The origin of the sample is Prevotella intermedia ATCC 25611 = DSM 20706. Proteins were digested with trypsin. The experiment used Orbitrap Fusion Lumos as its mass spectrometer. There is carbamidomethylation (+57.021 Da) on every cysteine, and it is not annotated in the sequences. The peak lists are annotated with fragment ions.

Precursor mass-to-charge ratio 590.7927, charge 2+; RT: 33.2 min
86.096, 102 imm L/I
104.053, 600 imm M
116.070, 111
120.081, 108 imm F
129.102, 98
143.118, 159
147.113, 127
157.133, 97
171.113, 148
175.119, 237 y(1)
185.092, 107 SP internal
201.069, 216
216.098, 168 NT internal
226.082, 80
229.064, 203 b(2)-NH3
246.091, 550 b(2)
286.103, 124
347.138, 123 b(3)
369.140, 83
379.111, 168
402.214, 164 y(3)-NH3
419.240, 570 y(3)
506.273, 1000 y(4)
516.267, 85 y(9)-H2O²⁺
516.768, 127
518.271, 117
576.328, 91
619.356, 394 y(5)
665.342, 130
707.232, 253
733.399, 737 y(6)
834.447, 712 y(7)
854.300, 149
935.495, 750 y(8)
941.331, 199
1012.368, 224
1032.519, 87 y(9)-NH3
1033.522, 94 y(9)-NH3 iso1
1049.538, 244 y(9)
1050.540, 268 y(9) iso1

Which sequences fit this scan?
MNTTNLSPFR [0.99]

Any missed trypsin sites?
Missed cleavages: none.

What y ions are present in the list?
y1, y3, y4, y5, y6, y7, y8 and y9.